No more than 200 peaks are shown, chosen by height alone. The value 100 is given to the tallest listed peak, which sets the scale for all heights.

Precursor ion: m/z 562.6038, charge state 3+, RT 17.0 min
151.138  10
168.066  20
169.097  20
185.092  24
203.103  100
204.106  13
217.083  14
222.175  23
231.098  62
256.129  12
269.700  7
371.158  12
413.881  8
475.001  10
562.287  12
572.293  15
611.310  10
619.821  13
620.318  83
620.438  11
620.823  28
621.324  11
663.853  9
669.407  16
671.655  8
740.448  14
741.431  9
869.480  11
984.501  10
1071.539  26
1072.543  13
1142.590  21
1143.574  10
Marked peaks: y1 151.138; y2 222.175; y6 669.407; y7 740.448; y8 869.480; y9 984.501; y10 1071.539; y11 1142.590; y12 2+ 620.318; b2 231.098; y12-H2O 2+ 611.310; a2 203.103; int PA 169.097; int SP 185.092; int ES 217.083; int SPA 256.129; int PASD 371.158; a2 iso1 204.106; y12 2+ iso1 620.823; y12 2+ iso2 621.324; y10 iso1 1072.543
Interpretation: TEESPASDEAGEK[Label:2H(4)]EAK[Label:2H(4)]
Chance of being right: 99%
Molecular formula: C67H100[2H]8N18O32 | Error: +1.0 ppm | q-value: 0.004 | From protein: Non-histone chromosomal protein HMG-14 (HMGN1, P05114) | Residues: 83-98 | Species: Homo sapiens | Measured neutral mass: 1684.790 Da

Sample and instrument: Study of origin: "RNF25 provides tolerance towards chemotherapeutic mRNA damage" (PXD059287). The sample was sourced from Homo sapiens. Sample conditions: strain: HAP1; material: cells; dose: 5 µM; time: 4 hours; extract: diGly (ubiquitin remnant) peptide enrichment. Enzymatic digestion was performed using trypsin. Fragment spectra were generated by HCD and measured on Q Exactive Plus.